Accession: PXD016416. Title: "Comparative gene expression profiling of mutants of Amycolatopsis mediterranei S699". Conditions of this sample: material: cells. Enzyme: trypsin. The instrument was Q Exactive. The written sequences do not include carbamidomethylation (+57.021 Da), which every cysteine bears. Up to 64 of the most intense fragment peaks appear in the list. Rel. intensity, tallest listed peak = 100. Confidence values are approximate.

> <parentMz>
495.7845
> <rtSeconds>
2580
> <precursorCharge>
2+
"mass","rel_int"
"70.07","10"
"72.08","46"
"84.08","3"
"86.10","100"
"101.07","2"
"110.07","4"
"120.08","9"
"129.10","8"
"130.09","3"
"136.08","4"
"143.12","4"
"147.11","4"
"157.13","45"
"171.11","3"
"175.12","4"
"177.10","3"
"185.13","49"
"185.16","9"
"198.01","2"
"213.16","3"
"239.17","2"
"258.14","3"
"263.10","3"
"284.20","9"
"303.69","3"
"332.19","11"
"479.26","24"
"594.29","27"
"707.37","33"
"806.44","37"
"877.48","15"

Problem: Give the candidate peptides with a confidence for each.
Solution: LAVLDFGQK, probability 0.99

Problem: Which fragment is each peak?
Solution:
72.08  V immonium
84.08  K-NH3 immonium
86.10  L/I immonium
101.07  Q immonium
120.08  F immonium
129.10  y1-H2O
130.09  y1-NH3
143.12  AV-CO internal
147.11  y1
157.13  a2
171.11  AV internal
185.13  b2
185.16  VL-CO internal
213.16  VL internal
258.14  y2-NH3
263.10  DF internal
284.20  b3
332.19  y3
479.26  y4
594.29  y5
707.37  y6
806.44  y7
877.48  y8

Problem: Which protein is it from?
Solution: Branched-chain amino acid ABC transporter ATPase (RAM_31495, A0A9R0UBE2), residues 222 to 230.

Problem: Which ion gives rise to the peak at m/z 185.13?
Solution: m/z 185.13 is identified as b2, representing the first 2 residues (LA), charge 1+.

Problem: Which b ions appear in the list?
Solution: b2 and b3.

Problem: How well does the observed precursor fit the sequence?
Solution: The calculated value is m/z 495.7846, and the resulting error is -0.1 ppm.